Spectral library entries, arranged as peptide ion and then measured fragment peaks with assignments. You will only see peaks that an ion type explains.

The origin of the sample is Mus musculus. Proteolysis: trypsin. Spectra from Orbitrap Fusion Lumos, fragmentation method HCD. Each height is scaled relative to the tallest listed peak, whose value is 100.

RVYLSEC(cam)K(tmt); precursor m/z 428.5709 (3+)
```text
120.081 = 7 <b2-17^2>
133.043 = 7 <imm(C(cam))>
136.076 = 16 <imm(Y)>
228.182 = 6 <a2>
230.170 = 46 <cleaved tag>
239.150 = 6 <b2-17>
256.177 = 14 <b2>
268.657 = 3 <y2^2>
376.276 = 100 <y1>
391.245 = 30 <a3>
402.213 = 5 <b3-17>
419.240 = 36 <b3>
504.329 = 41 <a4>
519.281 = 3 <y2-17>
532.324 = 17 <b4>
536.306 = 45 <y2>
591.361 = 9 <a5>
601.345 = 24 <b5-18>
619.356 = 9 <b5>
647.338 = 7 <y3-18>
665.348 = 6 <y3>
720.404 = 14 <a6>
748.397 = 3 <b6>
752.379 = 4 <y4>
```
Confidence: confident, 99%

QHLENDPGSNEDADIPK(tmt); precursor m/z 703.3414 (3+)
```text
155.081 = 2 <int PG>
187.071 = 2 <int DA>
230.170 = 10 <cleaved tag>
237.168 = 7 <y2^2>
244.093 = 3 <int EN>
248.114 = 5 <b2-18>
249.098 = 13 <b2-17>
266.125 = 5 <b2>
302.099 = 2 <int DAD>
356.157 = 2 <int PGSN>
359.120 = 2 <int END>
361.199 = 2 <b3-18>
362.183 = 5 <b3-17>
376.276 = 18 <y1>
379.209 = 4 <b3>
473.329 = 100 <y2>
485.199 = 3 <int PGSNE>
491.225 = 3 <b4-17>
586.413 = 6 <y3>
600.227 = 4 <int PGSNED>
604.284 = 2 <b5-18>
605.269 = 2 <b5-17>
701.440 = 6 <y4>
719.311 = 16 <b6-18>
720.300 = 12 <b6-17>
737.322 = 9 <b6>
772.477 = 2 <y5>
874.378 = 2 <b8-17>
887.504 = 2 <y6>
891.395 = 2 <b8>
960.420 = 2 <b9-18>
```
Confidence: confident, 99%

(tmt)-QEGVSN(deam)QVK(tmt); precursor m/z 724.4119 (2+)
```text
230.170 = 92 <cleaved tag>
244.093 = 5 <int N(deam)Q>
330.233 = 20 <a1>
331.125 = 6 <int SN(deam)Q>
358.229 = 43 <b1>
376.275 = 74 <y1>
459.275 = 9 <a2>
475.343 = 27 <y2>
487.271 = 35 <b2>
544.292 = 27 <b3>
585.396 = 5 <y3-18>
586.375 = 15 <y3-17>
603.402 = 100 <y3>
615.366 = 19 <a4>
643.360 = 26 <b4>
702.400 = 9 <a5>
712.384 = 6 <b5-18>
718.429 = 20 <y4>
730.393 = 14 <b5>
805.459 = 13 <y5>
845.419 = 73 <b6>
961.550 = 13 <y7>
973.477 = 16 <b7>
1090.590 = 5 <y8>
```
Confidence: confident, 99%

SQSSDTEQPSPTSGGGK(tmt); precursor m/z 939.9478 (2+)
```text
199.072 = 2 <b2-17>
216.098 = 8 <b2>
217.082 = 2 <int DT>
230.170 = 4 <cleaved tag>
231.098 = 2 <int TE>
240.098 = 2 <int EQ-18>
258.109 = 2 <int EQ>
285.120 = 2 <b3-18>
286.104 = 2 <b3-17>
303.130 = 3 <b3>
304.114 = 2 <int SDT>
359.157 = 2 <int TEQ>
372.152 = 2 <b4-18>
373.136 = 3 <b4-17>
376.276 = 4 <y1>
391.147 = 4 <int SSDT>
433.298 = 5 <y2>
474.184 = 2 <int DTEQ>
487.179 = 2 <b5-18>
490.320 = 6 <y3>
505.190 = 2 <b5>
508.783 = 1 <y9^2>
547.341 = 14 <y4>
563.807 = 4 <y10-18^2>
588.227 = 2 <b6-18>
606.238 = 2 <b6>
634.373 = 16 <y5>
717.270 = 4 <b7-18>
735.280 = 2 <b7>
735.421 = 5 <y6>
814.463 = 3 <y7-18>
832.474 = 54 <y7>
845.328 = 2 <b8-18>
901.495 = 2 <y8-18>
919.506 = 16 <y8>
998.548 = 7 <y9-18>
1016.558 = 100 <y9>
1126.606 = 4 <y10-18>
1127.590 = 12 <y10-17>
1144.617 = 4 <y10>
1255.649 = 2 <y11-18>
1273.660 = 4 <y11>
1374.707 = 2 <y12>
```
Confidence: confident, 99%